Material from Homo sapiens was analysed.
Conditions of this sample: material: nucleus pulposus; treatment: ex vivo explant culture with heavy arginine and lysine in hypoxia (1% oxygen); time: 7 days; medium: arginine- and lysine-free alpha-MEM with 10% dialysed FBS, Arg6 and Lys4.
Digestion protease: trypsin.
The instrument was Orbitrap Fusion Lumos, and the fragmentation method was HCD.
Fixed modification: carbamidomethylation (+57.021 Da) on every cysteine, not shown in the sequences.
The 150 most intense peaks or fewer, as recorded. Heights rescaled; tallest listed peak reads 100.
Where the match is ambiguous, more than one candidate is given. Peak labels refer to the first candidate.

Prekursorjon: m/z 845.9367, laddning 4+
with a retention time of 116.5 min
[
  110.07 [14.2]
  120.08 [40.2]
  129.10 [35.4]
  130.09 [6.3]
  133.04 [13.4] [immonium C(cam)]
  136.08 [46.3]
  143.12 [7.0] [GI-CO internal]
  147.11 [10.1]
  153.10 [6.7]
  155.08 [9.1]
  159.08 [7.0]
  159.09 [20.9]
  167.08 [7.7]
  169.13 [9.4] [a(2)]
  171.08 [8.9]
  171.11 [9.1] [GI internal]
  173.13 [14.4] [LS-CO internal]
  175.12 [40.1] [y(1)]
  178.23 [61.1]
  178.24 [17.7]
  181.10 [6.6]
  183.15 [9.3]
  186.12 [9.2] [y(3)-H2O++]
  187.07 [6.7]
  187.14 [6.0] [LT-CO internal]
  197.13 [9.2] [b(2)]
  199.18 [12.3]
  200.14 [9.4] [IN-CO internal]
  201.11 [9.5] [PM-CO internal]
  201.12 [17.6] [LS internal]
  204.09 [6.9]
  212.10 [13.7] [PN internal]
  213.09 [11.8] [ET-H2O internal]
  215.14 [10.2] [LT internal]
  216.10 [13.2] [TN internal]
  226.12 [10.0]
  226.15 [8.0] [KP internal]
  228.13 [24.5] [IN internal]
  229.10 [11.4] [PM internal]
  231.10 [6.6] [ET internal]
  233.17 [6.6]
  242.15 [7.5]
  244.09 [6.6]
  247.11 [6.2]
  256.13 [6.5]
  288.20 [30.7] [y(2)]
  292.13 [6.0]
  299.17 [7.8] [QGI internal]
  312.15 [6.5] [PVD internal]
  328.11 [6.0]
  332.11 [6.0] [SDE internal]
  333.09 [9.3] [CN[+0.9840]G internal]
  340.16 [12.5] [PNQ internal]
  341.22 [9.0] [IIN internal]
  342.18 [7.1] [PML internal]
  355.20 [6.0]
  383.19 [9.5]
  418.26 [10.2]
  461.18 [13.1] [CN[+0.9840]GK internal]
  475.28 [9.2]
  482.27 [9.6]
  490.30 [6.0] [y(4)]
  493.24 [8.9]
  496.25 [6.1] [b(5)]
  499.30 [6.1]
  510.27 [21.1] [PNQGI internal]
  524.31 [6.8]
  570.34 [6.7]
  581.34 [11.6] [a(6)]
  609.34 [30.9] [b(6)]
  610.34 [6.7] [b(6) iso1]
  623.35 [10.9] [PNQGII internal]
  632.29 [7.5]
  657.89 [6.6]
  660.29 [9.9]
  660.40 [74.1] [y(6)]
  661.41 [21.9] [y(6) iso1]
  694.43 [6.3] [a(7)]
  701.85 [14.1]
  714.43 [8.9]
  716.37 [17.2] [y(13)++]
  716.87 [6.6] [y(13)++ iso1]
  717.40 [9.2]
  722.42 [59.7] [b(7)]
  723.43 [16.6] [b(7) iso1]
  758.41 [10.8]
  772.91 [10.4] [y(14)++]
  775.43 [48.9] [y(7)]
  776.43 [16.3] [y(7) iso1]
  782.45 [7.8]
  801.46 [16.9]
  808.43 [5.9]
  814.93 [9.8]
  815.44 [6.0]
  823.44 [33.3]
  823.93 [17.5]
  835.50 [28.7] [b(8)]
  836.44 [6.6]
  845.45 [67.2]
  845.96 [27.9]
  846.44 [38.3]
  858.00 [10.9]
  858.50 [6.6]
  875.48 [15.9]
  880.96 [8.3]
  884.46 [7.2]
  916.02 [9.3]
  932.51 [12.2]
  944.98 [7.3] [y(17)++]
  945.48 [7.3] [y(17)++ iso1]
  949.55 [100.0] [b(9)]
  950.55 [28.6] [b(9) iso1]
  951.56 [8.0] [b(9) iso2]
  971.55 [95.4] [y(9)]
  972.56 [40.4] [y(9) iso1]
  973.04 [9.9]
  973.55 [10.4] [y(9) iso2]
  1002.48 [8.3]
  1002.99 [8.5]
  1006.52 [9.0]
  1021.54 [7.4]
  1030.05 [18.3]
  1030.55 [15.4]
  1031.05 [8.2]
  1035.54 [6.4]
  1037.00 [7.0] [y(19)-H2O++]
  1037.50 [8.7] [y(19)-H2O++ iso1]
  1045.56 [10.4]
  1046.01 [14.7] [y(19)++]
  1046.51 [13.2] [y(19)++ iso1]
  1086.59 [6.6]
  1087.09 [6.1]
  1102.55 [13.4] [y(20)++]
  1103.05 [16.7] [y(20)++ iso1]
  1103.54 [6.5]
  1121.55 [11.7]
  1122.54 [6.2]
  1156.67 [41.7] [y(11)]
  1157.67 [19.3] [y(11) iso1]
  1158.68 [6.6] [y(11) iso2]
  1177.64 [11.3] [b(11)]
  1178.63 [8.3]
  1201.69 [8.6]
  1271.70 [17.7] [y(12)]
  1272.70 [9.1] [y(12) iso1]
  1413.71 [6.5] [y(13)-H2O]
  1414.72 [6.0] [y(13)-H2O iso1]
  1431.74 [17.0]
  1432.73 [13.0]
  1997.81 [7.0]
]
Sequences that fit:
  VPNQGIIINPMLSDETNICN[+0.9840]GKPVDGLTTLR, probability 98%
Molecular formula: C144H242N40O49S2 | Matched intensity: 55% | Cleavages seen: 19 of 30 | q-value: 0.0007 | From protein: Proteoglycan 4 (PRG4, Q92954) | Organism: Homo sapiens | Neutral mass: 3379.718 Da